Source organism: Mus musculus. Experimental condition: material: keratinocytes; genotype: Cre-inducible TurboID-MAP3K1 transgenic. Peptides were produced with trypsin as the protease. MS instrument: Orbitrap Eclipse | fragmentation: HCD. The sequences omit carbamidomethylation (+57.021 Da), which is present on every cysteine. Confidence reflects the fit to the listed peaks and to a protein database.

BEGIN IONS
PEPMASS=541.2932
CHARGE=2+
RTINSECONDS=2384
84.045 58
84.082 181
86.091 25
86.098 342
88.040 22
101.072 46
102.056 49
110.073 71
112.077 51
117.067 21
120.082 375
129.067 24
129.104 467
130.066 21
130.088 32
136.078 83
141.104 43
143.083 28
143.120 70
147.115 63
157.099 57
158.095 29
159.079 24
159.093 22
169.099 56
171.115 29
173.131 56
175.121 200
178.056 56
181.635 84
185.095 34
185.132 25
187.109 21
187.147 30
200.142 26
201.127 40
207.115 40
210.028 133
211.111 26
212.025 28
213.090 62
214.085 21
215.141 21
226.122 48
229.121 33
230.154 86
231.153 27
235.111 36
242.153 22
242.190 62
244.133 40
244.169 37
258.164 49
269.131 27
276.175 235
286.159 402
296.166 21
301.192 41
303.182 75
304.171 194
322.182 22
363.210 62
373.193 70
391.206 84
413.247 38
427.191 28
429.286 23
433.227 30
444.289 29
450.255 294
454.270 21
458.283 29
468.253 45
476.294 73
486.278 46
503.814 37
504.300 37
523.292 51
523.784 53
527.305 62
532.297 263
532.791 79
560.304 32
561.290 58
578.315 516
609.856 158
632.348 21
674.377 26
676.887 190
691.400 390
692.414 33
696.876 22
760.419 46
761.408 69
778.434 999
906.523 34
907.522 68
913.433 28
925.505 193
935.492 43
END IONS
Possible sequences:
#1 K[Formyl]FSLQFQR, tentative
#2 [Formyl]-KFSLQFQR, speculative
From protein: Mitogen-activated protein kinase kinase kinase 1 (Map3k1, P53349)
Residues: 1005-1012
Protein's organism: Mus musculus
Neutral mass: 1080.572 Da
Explained peaks for the first candidate:
Imm-Q-NH3 84.045
Imm-L/I 86.098
Imm-Q 101.072
Imm-F 120.082
a1 129.104
y1-NH3 158.095
internal-SL-CO 173.131
y1 175.121
internal-SL 201.127
internal-FS-CO 207.115
internal-FS 235.111
internal-LQ 242.153
b4-NH3++ 244.133
a2 276.175
b2-H2O 286.159
y2 303.182
b2 304.171
a3 363.210
b3-H2O 373.193
b3 391.206
y3-NH3 433.227
y3 450.255
b4-H2O 486.278
parent-H2O++ 532.297
parent-NH3++ 532.791
y4-H2O 560.304
y4-NH3 561.290
y4 578.315
b5 632.348
y5-NH3 674.377
y5 691.400
y6-H2O 760.419
b6-H2O 761.408
y6 778.434
y7 925.505